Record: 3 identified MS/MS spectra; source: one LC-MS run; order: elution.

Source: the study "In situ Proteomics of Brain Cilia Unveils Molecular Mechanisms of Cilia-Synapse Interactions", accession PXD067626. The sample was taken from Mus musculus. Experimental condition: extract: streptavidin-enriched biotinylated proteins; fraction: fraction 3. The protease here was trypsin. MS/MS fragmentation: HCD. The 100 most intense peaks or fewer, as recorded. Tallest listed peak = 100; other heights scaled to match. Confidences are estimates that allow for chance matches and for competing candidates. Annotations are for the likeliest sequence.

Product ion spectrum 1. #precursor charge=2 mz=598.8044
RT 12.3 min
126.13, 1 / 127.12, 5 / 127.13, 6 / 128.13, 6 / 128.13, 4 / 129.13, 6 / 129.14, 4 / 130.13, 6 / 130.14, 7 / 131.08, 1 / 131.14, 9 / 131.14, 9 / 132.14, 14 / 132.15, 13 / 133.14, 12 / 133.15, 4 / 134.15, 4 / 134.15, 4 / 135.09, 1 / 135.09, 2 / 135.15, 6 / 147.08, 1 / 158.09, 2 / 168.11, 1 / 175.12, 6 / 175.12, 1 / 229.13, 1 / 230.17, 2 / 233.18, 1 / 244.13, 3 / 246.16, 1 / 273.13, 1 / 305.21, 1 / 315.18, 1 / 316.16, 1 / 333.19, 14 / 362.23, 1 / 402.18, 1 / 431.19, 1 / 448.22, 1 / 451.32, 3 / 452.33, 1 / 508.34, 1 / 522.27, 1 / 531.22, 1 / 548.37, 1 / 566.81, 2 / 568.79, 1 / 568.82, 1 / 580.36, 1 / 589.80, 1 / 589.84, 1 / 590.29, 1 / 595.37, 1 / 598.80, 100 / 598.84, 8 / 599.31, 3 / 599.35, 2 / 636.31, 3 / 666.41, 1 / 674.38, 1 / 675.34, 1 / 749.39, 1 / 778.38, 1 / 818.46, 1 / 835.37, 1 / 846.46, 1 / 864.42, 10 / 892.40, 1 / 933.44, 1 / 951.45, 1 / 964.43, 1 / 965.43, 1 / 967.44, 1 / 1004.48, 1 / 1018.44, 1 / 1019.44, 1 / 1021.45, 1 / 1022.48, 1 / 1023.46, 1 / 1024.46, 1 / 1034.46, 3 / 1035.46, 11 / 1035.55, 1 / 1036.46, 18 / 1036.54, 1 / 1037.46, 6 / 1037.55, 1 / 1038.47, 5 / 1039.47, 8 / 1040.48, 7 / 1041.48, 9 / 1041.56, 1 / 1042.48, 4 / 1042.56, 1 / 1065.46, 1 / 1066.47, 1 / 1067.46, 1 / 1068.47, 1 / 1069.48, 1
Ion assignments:
- 175.12: y1 +R
- 246.16: y2 +A
- 333.19: y3 +S
- 448.22: y4 +D
- 675.34: y6 +NL
- 835.37: y7 +C(cam)
- 362.23: b1 +(tmtpro)-G
- 522.27: b2 +C(cam)
- 636.31: b3 +N
- 749.39: b4 +L
- 864.42: b5 +D
- 951.45: b6 +S
- 1022.48: b7 +A
- 158.09: y1-NH3
- 229.13: y2-NH3
- 315.18: y3-H2O
- 316.16: y3-NH3
- 431.19: y4-NH3
- 933.44: b6-H2O
- 1004.48: b7-H2O
- 589.80: precursor-H2O++
- 590.29: precursor-NH3++
- 598.80: precursor++
- 305.21: intact tag
- 126.13: reporter ion
- 127.12: reporter ion
- 127.13: reporter ion
- 128.13: reporter ion
- 128.13: reporter ion
- 129.13: reporter ion
- 129.14: reporter ion
- 130.13: reporter ion
- 130.14: reporter ion
- 131.14: reporter ion
- 131.14: reporter ion
- 132.14: reporter ion
- 132.15: reporter ion
- 133.14: reporter ion
- 133.15: reporter ion
- 134.15: reporter ion
- 134.15: reporter ion
- 135.15: reporter ion
- 599.31: precursor++ isotope
Top hit: (tmtpro)-GC(cam)NLDSAR
ID confidence: 0.99
Other contenders: -

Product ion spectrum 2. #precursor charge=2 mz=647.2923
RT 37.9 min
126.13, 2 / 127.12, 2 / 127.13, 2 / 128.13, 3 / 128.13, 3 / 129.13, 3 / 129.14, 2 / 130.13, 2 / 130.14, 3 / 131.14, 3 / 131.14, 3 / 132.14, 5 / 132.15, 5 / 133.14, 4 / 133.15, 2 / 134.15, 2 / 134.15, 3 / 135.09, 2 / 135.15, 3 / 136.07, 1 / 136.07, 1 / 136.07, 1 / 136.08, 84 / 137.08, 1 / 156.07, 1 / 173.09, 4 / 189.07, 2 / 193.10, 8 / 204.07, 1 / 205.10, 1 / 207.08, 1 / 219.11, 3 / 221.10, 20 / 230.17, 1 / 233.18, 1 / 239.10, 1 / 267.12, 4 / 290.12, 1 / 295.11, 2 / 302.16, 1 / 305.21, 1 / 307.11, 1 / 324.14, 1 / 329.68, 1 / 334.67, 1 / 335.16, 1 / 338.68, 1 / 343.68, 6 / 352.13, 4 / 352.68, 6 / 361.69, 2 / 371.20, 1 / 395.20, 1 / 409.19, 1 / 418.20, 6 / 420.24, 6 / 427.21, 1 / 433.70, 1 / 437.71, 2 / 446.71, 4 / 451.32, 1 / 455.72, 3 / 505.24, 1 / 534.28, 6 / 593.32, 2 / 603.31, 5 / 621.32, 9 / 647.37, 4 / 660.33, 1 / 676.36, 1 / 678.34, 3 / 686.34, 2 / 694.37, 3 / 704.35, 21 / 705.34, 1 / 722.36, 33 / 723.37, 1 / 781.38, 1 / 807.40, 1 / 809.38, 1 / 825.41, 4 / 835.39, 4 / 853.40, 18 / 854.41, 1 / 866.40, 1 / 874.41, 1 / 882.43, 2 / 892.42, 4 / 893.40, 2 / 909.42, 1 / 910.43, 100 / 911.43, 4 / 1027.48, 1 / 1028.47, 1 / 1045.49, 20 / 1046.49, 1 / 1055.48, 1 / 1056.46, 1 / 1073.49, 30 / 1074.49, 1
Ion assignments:
- 221.10: y2 +MA
- 420.24: b1 +(tmtpro)-D
- 534.28: b2 +N
- 621.32: b3 +S
- 722.36: b4 +T
- 853.40: b5 +M
- 910.43: b6 +G
- 1073.49: b7 +Y
- 603.31: b3-H2O
- 704.35: b4-H2O
- 705.34: b4-NH3
- 835.39: b5-H2O
- 892.42: b6-H2O
- 893.40: b6-NH3
- 1055.48: b7-H2O
- 1056.46: b7-NH3
- 593.32: a3
- 694.37: a4
- 825.41: a5
- 882.43: a6
- 1045.49: a7
- 189.07: internal MG
- 267.12: internal YM-CO
- 290.12: internal TMG
- 295.11: internal YM
- 352.13: internal MGY
- 136.08: Y immonium
- 305.21: intact tag
- 126.13: reporter ion
- 127.12: reporter ion
- 127.13: reporter ion
- 128.13: reporter ion
- 128.13: reporter ion
- 129.13: reporter ion
- 129.14: reporter ion
- 130.13: reporter ion
- 130.14: reporter ion
- 131.14: reporter ion
- 131.14: reporter ion
- 132.14: reporter ion
- 132.15: reporter ion
- 133.14: reporter ion
- 133.15: reporter ion
- 134.15: reporter ion
- 134.15: reporter ion
- 135.15: reporter ion
- 137.08: Y immonium isotope
- 723.37: b4 isotope
- 854.41: b5 isotope
- 911.43: b6 isotope
- 1046.49: a7 isotope
- 1074.49: b7 isotope
Top hit: (tmtpro)-DNSTMGYMA
ID confidence: 0.99
Other contenders: -
Protein match: Heat shock protein HSP 90-alpha (Hsp90aa1, P07901)
Protein's organism: Mus musculus

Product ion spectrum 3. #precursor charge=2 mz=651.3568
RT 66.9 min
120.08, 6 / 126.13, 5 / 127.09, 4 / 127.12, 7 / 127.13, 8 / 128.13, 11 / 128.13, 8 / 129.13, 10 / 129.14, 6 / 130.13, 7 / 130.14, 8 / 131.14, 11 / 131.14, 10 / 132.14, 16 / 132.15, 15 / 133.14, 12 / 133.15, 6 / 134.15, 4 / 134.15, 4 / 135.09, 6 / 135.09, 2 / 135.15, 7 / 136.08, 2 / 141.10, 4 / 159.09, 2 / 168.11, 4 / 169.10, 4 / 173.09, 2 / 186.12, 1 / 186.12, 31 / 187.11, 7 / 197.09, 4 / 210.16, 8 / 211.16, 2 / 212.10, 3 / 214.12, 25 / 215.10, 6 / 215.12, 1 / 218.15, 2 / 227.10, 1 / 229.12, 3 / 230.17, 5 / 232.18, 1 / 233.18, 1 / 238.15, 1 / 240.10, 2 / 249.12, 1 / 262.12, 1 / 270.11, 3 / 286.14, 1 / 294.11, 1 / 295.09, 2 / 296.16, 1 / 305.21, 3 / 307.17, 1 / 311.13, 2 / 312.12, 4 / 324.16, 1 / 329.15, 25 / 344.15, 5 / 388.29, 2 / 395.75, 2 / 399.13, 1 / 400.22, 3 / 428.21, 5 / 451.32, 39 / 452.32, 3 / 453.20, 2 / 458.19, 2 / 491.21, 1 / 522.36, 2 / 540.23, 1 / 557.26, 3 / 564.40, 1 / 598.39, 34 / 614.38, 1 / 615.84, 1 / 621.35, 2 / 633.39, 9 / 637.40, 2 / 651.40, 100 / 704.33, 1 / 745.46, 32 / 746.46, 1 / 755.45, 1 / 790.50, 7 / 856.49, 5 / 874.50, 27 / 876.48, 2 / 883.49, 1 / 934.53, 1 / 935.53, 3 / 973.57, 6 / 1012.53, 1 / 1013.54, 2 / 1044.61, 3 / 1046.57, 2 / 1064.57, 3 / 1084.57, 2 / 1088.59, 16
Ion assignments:
- 451.32: y1 +K(tmtpro)
- 598.39: y2 +F
- 745.46: y3 +F
- 874.50: y4 +E
- 973.57: y5 +V
- 1088.59: y6 +D
- 214.12: b2 +NV
- 329.15: b3 +D
- 428.21: b4 +V
- 557.26: b5 +E
- 704.33: b6 +F
- 856.49: y4-H2O
- 197.09: b2-NH3
- 311.13: b3-H2O
- 312.12: b3-NH3
- 540.23: b5-NH3
- 186.12: a2
- 400.22: a4
- 187.11: internal VD-CO
- 215.10: internal VD
- 229.12: internal VE
- 344.15: internal DVE
- 491.21: internal DVEF
- 120.08: F immonium
- 305.21: intact tag
- 126.13: reporter ion
- 127.12: reporter ion
- 127.13: reporter ion
- 128.13: reporter ion
- 128.13: reporter ion
- 129.13: reporter ion
- 129.14: reporter ion
- 130.13: reporter ion
- 130.14: reporter ion
- 131.14: reporter ion
- 131.14: reporter ion
- 132.14: reporter ion
- 132.15: reporter ion
- 133.14: reporter ion
- 133.15: reporter ion
- 134.15: reporter ion
- 134.15: reporter ion
- 135.15: reporter ion
- 215.12: b2 isotope
- 452.32: y1 isotope
- 746.46: y3 isotope
Top hit: NVDVEFFK(tmtpro)
ID confidence: 0.99
Other contenders: -
Protein match: Microtubule-associated protein 1B (Map1b, P14873)
Protein's organism: Mus musculus